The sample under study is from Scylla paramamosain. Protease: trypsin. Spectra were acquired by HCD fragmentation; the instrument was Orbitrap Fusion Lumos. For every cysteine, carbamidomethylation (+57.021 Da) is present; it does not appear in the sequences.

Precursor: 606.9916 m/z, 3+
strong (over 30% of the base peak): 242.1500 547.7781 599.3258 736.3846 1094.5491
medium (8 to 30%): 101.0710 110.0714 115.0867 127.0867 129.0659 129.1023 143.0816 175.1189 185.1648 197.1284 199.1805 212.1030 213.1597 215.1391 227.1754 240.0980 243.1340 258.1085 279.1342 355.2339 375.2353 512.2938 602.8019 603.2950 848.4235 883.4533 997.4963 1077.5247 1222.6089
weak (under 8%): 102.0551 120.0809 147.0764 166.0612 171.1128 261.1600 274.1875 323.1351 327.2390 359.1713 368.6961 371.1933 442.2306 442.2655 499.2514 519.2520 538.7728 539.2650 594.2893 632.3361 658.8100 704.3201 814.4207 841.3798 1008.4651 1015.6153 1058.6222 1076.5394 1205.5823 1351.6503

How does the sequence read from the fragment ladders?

The precursor sits at m/z 606.9916 with charge 3+, so the neutral mass is 1817.953 Da.

Stepping through the y ions from the C-terminus, beginning from water plus a proton (19.018):
y1 175.1189: +156.1011 = R
y2 274.1875: +99.0686 = V
y3 375.2353: +101.0478 = T
y4 512.2938: +137.0585 = H
y5 599.3258: +87.0320 = S
y6 736.3846: +137.0588 = H
y7 883.4533: +147.0687 = F
y8 997.4963: +114.0430 = N
y9 1094.5491: +97.0528 = P
y10 1222.6089: +128.0598 = Q
y11 1351.6503: +129.0414 = E
Gap from the last y ion to MH+: 467.31 = a gap that this step does not resolve

From a start of one proton (1.007), the b ions read from the N-terminal end:
b2 143.0816: +142.0743 = possibly A + A
b3 242.1500: +99.0684 = V
b4 355.2339: +113.0839 = L/I

Between the cleavages of b 355.2339 and y 1351.6503, by the precursor mass: 113.08 = L/I

Partial sequence: [142.0743 Da]VLLEQPNFHSHTVR. L = Leu or Ile.

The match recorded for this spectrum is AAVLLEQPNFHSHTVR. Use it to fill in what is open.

142.0743: AA, 142.074 by calculation
Its calculated mass is 1817.954 Da, and the precursor gives 1817.953.

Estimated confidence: very strong
Matched peaks: y1 (175.1189), y2 (274.1875), y3 (375.2353), y4 (512.2938), y5 (599.3258), y6 (736.3846), y6++ (368.6961), y7 (883.4533), y7++ (442.2306), y8 (997.4963), y8++ (499.2514), y9 (1094.5491), y9++ (547.7781), y10 (1222.6089), y11 (1351.6503), b2 (143.0816), b3 (242.1500), b4 (355.2339), y9-H2O (1076.5394), y9-NH3 (1077.5247), y9-H2O++ (538.7728), y9-NH3++ (539.2650), y10-NH3 (1205.5823), y10-H2O++ (602.8019), y10-NH3++ (603.2950), b15-NH3++ (814.4207), a2 (115.0867), a4 (327.2390), int AV (171.1128), int VL-CO (185.1648), int LL-CO (199.1805), int PN (212.1030), int VL (213.1597), int LE-CO (215.1391), int LL (227.1754), int EQ-H2O (240.0980), int LE (243.1340), int EQ (258.1085), int PNF (359.1713), int LEQ (371.1933), imm(Q) (101.0710), imm(E) (102.0551), imm(H) (110.0714), imm(F) (120.0809)